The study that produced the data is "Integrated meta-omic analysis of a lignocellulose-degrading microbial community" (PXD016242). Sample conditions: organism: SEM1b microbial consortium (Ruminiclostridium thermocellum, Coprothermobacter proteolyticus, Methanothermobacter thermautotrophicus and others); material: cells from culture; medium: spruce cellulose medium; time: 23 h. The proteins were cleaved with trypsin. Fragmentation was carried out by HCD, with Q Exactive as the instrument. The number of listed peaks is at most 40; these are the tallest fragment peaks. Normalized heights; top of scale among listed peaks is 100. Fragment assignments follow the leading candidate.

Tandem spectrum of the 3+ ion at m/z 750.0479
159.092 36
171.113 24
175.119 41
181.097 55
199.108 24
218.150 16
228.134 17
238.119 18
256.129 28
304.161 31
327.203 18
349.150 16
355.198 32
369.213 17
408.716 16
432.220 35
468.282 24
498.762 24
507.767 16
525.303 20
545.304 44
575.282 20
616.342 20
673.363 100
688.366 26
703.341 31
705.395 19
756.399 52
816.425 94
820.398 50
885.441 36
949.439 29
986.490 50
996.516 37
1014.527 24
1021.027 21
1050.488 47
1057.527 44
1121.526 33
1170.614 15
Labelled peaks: 175.12 = y1; 304.16 = y2; 432.22 = y3; 545.30 = y4; 616.34 = y5; 673.36 = y6; 820.40 = y7; 949.44 = y8; 1050.49 = y9; 1121.53 = y10; 369.21 = b4; 468.28 = b5; 525.30 = b6; 688.37 = b7; 816.43 = b8; 1014.53 = b10; 756.40 = y7-CH4SO; 885.44 = y8-CH4SO; 986.49 = y9-CH4SO; 1057.53 = y10-CH4SO; 1170.61 = y11-CH4SO; 996.52 = b10-H2O; 171.11 = internal-AV; 181.10 = internal-PT-H2O; 199.11 = internal-PT; 228.13 = internal-AVG; 238.12 = internal-PSA-H2O; 256.13 = internal-PSA; 349.15 = internal-GYQ; 355.20 = internal-PSAV; 575.28 = internal-PSAVGY
Likeliest peptide: IPSAVGYQPTLATEM[Oxidation]GALQER (0.98)
Chemical formula: C97H158N26O33S
Calculated monoisotopic mass: 2247.1205 Da
Mass error: +0.6 ppm
Intensity explained: 85%
Cleavages seen: 16 of 20
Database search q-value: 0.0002
Organism: Acetivibrio thermocellus
Observed mass: 2247.122 Da